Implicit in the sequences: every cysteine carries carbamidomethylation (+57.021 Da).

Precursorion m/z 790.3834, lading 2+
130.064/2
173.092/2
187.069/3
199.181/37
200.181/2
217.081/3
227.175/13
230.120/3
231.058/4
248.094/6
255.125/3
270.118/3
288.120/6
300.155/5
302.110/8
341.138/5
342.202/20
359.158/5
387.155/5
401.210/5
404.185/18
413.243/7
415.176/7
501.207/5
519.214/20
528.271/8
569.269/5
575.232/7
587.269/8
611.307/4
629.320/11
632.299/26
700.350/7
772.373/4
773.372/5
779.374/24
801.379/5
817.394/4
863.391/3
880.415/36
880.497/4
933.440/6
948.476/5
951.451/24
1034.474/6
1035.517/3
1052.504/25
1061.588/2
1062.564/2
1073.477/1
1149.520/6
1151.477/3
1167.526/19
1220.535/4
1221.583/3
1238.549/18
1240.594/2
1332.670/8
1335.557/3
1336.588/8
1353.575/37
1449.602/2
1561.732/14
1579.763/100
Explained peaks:
| m/z | ion |
|---|---|
| 173.092 | int(TA) |
| 199.181 | a2 |
| 217.081 | int(DT) |
| 227.175 | b2 |
| 231.058 | y2-NH3 |
| 288.120 | int(ADT) |
| 300.155 | int(IDA) |
| 342.202 | b3 |
| 359.158 | int(ADTA) |
| 387.155 | y3-NH3 |
| 404.185 | y3 |
| 413.243 | b4 |
| 501.207 | y4-H2O |
| 519.214 | y4 |
| 528.271 | b5 |
| 611.307 | b6-H2O |
| 629.320 | b6 |
| 632.299 | y5 |
| 700.350 | b7 |
| 779.374 | y6 |
| 863.391 | y7-NH3 |
| 880.415 | y7 |
| 933.440 | y8-H2O |
| 948.476 | b9 |
| 951.451 | y8 |
| 1034.474 | y9-H2O |
| 1052.504 | y9 |
| 1149.520 | y10-H2O |
| 1167.526 | y10 |
| 1220.535 | y11-H2O |
| 1238.549 | y11 |
| 1332.670 | b12 |
| 1335.557 | y12-H2O |
| 1336.588 | y12-NH3 |
| 1353.575 | y12 |
| 1579.763 | precursor |
Assignment: LIDADTATFLDRND (0.99)
Modified residues: none; Precursor mass error: -0.2 ppm; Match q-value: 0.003; Peptide ends: one end was not made by the enzyme

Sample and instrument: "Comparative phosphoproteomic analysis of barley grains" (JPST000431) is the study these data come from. The study asks how abscisic acid signalling through protein phosphorylation changes during after-ripening, when barley seed dormancy is lost. Phosphoproteomes of embryos from barley grains were compared. Experimental condition: organism: Hordeum vulgare; material: seed embryo; extract: phosphopeptide enrichment (HAMMOC). Peptides were generated by digestion with trypsin. MS used: TripleTOF 5600.